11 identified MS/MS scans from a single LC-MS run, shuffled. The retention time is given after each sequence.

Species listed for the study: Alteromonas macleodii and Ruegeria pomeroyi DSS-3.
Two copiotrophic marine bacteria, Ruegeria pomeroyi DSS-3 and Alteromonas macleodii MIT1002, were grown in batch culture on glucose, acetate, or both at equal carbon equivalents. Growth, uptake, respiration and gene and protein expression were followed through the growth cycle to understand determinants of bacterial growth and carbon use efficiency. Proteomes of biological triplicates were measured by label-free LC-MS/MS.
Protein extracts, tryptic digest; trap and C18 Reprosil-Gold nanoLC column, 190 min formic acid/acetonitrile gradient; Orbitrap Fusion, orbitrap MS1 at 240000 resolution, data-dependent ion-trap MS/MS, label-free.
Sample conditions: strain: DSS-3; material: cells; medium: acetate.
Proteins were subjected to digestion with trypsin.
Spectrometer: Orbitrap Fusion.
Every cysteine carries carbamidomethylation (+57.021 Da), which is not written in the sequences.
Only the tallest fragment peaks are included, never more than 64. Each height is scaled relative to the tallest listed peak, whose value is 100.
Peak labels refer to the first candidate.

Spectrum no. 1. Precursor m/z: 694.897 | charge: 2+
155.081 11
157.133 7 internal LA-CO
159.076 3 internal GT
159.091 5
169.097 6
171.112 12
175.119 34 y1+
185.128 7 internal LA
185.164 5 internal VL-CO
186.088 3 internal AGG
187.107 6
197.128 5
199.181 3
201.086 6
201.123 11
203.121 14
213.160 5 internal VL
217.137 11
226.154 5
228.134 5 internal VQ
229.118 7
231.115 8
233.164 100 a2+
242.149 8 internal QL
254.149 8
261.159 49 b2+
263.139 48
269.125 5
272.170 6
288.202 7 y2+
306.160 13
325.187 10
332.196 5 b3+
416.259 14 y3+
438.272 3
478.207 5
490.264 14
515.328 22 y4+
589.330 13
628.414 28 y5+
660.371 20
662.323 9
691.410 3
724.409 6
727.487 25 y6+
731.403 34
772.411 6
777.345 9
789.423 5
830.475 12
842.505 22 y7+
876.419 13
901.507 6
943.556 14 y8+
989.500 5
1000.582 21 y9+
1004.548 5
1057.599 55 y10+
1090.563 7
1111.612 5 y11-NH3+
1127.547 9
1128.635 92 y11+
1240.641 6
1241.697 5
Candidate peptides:
#1 FLAGGTDVLVQLR (99%)
Further peaks fit a co-eluting peptide: VAQTLVDALGDMR, charge 2, m/z 694.86; its peaks: b2+ = 171.112; y2+ = 306.160; y4+ = 478.207; y6+ = 662.323; y8+ = 876.419; y9+ = 989.500
Recorded at 105.7 min

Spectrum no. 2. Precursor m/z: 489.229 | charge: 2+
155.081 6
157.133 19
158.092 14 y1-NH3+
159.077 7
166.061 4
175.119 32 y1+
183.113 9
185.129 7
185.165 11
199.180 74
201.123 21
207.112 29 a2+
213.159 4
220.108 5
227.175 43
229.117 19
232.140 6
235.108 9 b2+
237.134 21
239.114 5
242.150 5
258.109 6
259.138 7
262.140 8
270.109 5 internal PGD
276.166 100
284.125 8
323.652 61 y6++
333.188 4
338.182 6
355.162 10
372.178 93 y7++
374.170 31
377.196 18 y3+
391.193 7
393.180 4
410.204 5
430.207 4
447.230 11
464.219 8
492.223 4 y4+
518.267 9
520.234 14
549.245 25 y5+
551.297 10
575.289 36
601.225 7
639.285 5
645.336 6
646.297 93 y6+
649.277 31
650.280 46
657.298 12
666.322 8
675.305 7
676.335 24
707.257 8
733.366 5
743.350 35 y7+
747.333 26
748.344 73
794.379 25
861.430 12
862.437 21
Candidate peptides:
#1 YAPPGDMAR (99%)
Further peaks fit a co-eluting peptide: VHTSYSITGANTGR, charge 3, m/z 488.58; its peaks: y2+ = 232.140; b2+ = 237.134; y3+ = 333.188; b3+ = 338.182; y4+ = 447.230; y5+ = 518.267; y6+ = 575.289; b6+ = 675.305; y7+ = 676.335
Recorded at 49.9 min

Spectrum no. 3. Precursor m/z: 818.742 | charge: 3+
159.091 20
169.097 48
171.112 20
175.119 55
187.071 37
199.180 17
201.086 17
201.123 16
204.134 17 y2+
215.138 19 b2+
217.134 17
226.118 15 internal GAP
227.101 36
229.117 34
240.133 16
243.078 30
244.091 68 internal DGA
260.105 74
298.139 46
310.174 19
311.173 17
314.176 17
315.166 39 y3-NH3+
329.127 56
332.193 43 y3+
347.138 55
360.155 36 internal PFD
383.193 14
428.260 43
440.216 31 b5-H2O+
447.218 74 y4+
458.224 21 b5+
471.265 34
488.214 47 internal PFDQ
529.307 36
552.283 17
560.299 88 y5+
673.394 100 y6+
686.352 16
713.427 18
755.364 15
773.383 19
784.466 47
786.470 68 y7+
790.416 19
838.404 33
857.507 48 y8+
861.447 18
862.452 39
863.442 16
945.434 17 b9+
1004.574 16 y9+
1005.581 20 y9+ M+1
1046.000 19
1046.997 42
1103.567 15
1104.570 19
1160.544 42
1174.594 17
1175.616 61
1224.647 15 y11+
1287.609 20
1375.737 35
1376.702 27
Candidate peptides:
#1 LTDGAPFDQVGEGYFAILIDQGK (99%)
Further peaks fit a co-eluting peptide: MQSIAELAYGFIYK, charge 2, m/z 817.42; its peaks: b2+ = 260.105; y2+ = 310.174; b3+ = 347.138; b7+ = 773.383; y6+ = 790.416; y7+ = 861.447
Recorded at 136.5 min

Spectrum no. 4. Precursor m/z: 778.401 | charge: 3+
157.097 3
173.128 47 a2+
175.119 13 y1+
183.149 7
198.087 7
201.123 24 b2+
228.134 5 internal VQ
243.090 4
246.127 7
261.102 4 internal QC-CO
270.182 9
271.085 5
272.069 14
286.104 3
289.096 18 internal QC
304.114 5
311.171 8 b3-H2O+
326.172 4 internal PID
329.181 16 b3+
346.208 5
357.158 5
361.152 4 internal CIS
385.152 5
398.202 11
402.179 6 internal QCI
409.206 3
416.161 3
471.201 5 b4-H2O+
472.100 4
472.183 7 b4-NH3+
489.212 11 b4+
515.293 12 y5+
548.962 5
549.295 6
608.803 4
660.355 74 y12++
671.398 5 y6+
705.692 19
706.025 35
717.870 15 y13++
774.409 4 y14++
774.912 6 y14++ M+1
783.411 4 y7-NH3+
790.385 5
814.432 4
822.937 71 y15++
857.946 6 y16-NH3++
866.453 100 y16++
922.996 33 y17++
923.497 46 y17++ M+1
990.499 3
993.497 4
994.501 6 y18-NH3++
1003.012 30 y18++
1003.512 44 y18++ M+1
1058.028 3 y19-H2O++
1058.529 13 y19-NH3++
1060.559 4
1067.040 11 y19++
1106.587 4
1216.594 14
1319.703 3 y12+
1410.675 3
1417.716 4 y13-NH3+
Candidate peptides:
#1 TVQCISPIDGSVYLERPAATR (99%)
Recorded at 90.4 min

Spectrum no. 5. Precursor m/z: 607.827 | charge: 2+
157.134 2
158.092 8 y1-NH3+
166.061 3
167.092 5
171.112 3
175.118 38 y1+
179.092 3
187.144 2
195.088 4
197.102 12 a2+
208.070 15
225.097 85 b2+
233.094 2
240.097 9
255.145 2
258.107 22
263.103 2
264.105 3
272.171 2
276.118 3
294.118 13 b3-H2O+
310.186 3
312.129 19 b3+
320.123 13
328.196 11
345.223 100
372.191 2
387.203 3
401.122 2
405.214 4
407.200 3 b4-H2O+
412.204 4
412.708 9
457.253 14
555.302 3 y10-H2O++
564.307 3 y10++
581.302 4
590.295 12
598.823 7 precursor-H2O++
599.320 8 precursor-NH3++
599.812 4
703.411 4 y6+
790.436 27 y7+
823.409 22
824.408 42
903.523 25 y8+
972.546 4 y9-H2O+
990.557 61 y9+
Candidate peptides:
#1 SHSISNTTLVR (99%)
Recorded at 47.0 min

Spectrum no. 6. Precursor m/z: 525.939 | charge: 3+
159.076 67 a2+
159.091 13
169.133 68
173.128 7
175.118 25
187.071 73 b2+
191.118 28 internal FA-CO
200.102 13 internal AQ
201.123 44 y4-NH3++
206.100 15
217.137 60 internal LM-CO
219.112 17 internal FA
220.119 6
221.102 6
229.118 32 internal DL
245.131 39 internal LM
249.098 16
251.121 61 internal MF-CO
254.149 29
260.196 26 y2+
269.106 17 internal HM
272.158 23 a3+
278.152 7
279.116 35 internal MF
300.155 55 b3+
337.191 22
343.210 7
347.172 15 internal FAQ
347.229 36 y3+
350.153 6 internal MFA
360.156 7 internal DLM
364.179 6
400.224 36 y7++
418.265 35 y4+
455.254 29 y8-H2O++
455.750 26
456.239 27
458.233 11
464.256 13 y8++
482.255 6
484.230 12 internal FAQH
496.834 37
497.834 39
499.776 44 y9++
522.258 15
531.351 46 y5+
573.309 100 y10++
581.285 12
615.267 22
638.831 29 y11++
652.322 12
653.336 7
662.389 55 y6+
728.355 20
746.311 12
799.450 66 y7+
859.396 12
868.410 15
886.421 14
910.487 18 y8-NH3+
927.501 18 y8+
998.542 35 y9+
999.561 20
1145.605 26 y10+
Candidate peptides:
#1 ADLMFAQHMLASLK (99%)
Recorded at 119.8 min

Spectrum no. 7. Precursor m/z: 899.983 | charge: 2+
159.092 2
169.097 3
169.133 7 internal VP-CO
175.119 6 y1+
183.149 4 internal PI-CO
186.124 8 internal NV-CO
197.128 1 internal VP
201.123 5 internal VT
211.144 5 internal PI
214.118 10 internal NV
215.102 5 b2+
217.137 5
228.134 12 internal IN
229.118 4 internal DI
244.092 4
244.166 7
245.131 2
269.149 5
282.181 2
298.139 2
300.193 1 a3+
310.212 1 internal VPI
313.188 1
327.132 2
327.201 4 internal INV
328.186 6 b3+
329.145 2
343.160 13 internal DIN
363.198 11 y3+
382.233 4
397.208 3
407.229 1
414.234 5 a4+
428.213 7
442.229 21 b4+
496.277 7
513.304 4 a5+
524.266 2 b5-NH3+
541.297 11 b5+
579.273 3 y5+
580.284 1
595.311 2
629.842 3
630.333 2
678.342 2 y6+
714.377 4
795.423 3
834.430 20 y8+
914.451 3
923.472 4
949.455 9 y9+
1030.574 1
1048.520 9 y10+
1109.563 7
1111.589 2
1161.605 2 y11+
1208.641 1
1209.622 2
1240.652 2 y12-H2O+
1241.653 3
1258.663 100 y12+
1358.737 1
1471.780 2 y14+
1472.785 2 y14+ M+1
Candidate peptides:
#1 VDINVPIVDGVVTDSTR (99%)
Recorded at 110.1 min

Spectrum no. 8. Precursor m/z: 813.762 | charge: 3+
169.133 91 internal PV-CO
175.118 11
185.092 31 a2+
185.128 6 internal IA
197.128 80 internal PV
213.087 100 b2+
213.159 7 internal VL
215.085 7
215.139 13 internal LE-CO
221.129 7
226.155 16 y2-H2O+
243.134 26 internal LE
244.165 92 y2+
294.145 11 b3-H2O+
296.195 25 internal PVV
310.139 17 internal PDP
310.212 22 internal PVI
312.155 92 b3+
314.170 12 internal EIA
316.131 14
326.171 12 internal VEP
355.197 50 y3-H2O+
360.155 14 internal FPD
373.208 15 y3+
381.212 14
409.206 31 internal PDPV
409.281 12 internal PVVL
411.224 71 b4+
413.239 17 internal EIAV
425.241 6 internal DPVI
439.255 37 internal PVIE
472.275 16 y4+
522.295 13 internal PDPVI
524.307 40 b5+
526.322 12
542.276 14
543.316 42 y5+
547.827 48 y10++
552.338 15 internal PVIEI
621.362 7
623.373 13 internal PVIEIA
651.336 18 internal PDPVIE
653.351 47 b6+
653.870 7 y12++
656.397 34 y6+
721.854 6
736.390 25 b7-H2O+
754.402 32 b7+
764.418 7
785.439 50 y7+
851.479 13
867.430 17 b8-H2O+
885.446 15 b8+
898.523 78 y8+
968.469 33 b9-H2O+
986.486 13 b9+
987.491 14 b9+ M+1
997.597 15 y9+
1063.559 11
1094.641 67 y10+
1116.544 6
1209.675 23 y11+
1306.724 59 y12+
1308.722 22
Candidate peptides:
#1 DPVVLETMTFPDPVIEIAVEPK (99%)
Recorded at 138.6 min

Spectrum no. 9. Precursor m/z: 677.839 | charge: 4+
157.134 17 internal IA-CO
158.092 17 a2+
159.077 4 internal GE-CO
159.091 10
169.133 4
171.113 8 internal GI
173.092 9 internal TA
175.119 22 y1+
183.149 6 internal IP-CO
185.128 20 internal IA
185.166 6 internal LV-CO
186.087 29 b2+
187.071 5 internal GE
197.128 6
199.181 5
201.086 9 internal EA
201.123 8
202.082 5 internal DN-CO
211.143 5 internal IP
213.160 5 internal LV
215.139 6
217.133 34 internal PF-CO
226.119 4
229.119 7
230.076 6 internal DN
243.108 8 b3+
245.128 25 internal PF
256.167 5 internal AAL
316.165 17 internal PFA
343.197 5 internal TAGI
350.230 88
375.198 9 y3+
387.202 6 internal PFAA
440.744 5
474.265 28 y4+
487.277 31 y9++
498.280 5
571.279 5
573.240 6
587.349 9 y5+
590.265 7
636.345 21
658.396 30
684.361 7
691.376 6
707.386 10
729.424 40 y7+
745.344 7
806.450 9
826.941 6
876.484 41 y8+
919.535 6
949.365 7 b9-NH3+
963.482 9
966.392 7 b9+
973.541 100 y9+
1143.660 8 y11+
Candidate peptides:
#1 NAGFEAFDNIAGGETAGIPFAALVAER (99%)
Recorded at 137.1 min

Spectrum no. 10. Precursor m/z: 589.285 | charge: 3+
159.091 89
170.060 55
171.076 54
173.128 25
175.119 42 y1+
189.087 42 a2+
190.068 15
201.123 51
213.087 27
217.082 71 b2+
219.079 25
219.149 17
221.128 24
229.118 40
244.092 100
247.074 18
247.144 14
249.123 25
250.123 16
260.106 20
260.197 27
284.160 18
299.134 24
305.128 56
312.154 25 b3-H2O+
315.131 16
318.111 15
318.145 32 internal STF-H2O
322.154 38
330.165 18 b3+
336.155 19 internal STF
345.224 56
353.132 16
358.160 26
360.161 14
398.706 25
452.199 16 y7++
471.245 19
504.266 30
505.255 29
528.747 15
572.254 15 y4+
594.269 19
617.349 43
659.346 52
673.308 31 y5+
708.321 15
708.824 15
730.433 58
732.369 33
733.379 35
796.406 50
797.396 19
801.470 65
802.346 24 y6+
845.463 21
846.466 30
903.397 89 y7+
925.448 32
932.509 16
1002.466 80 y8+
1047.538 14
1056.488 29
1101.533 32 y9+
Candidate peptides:
#1 TDLSTFVVTETMHER (99%)
Further peaks fit a co-eluting peptide: GADMALLDEIK, charge 2, m/z 588.30; its peaks: b3+ = 244.092; y2+ = 260.197; y4+ = 504.266; y5+ = 617.349; y6+ = 730.433; y7+ = 801.470; y8+ = 932.509; y9+ = 1047.538
Recorded at 100.8 min

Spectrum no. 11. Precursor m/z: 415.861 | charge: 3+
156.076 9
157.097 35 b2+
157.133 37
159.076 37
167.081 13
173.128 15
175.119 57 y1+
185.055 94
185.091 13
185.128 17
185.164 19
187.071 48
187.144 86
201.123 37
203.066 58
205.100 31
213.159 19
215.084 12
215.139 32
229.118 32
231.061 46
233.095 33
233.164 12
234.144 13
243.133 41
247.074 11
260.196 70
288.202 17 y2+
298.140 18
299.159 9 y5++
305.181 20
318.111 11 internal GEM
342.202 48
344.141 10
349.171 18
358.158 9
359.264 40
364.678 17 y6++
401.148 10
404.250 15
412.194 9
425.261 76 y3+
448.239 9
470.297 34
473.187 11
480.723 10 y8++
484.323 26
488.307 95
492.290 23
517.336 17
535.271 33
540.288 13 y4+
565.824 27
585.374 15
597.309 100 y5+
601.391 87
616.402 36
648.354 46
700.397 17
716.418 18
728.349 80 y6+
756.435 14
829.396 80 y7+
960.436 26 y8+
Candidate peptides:
#1 VGEMTMGDHLR (99%)
Further peaks fit a co-eluting peptide: ALLSVSDK, charge 2, m/z 416.74; its peaks: b2+ = 185.128; y3+ = 349.171; y4+ = 448.239; y5+ = 535.271; y6+ = 648.354
Recorded at 59.3 min